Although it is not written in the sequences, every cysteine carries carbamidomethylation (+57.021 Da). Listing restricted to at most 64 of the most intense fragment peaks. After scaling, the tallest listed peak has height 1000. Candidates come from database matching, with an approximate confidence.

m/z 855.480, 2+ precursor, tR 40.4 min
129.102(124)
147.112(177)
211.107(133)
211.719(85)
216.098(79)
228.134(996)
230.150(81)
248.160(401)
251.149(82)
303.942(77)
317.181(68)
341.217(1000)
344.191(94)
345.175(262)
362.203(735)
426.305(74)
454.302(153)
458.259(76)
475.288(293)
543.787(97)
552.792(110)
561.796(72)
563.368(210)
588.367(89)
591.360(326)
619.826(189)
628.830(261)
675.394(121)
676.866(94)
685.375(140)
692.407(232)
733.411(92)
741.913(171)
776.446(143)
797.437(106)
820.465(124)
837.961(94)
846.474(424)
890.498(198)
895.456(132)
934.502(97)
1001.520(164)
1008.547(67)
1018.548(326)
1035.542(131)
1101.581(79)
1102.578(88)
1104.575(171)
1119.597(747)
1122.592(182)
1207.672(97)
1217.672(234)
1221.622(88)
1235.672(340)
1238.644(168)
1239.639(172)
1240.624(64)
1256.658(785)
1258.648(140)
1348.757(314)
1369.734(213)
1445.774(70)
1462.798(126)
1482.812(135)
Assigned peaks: 129.102 = y1-H2O, 147.112 = y1, 211.107 = b2-NH3, 216.098 = int. NT, 228.134 = b2, 230.150 = y2-H2O, 248.160 = y2, 251.149 = int. LH, 341.217 = b3, 344.191 = y3-H2O, 345.175 = y3-NH3, 362.203 = y3, 426.305 = a4, 454.302 = b4, 458.259 = y4-NH3, 475.288 = y4, 552.792 = b10-H2O++, 561.796 = b10++, 563.368 = a5, 588.367 = y5, 591.360 = b5, 619.826 = y11-H2O++, 628.830 = y11++, 675.394 = y6, 676.866 = y12-NH3++, 685.375 = y12++, 692.407 = b6, 733.411 = y13-NH3++, 741.913 = y13++, 776.446 = y7, 797.437 = y14-NH3++, 820.465 = b7, 846.474 = precursor-H2O++, 890.498 = y8, 934.502 = b8, 1001.520 = y9-NH3, 1018.548 = y9, 1035.542 = b9, 1101.581 = y10-H2O, 1102.578 = y10-NH3, 1104.575 = b10-H2O, 1119.597 = y10, 1122.592 = b10, 1207.672 = a11, 1217.672 = b11-H2O, 1235.672 = b11, 1238.644 = y11-H2O, 1239.639 = y11-NH3, 1256.658 = y11, 1348.757 = b12, 1369.734 = y12, 1445.774 = b13-NH3, 1462.798 = b13, 1482.812 = y13
Top hit: VQLLHTQNTSLINTK
Estimated confidence: very strong
Runners-up: n/a
Mods: none | Explained intensity: 93% | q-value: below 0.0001 | Observed mass: 1708.945 Da | Order taken from the database: V1-Q2

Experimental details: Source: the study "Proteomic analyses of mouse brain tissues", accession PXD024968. Biological source: Mus musculus. Enzyme: trypsin. Precursors were fragmented using HCD; instrument: Q Exactive HF.